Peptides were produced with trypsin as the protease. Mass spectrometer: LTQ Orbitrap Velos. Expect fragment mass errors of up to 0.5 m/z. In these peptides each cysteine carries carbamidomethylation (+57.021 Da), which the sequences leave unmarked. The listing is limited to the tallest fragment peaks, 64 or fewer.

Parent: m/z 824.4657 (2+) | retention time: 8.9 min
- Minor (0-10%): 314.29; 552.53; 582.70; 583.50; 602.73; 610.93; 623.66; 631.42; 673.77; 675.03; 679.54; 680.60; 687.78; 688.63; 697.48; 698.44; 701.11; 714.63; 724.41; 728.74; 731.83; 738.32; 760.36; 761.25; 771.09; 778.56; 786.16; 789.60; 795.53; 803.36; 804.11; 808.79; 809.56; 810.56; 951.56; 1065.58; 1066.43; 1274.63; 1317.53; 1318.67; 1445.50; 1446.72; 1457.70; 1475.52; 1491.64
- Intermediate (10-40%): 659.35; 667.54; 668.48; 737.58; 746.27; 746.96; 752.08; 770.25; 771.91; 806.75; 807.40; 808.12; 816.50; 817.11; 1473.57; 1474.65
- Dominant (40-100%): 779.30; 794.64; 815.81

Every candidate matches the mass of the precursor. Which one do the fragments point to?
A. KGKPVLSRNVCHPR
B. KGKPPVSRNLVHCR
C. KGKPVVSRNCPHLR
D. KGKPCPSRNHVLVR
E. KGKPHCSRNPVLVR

E (KGKPHCSRNPVLVR). b and y ions that find a matching peak: 9 for A, 6 for B, 7 for C, 10 for D and 13 for E.

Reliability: 0.99
Annotated peaks: y5 (583.50); y6 +N (697.48); y13^2+ (760.36); b3 +KGK (314.29); b8 (951.56); b9 +N (1065.58); b13^2+ (737.58); y6-H2O (679.54); parent-H2O^2+ (815.81); y6 13C (698.44)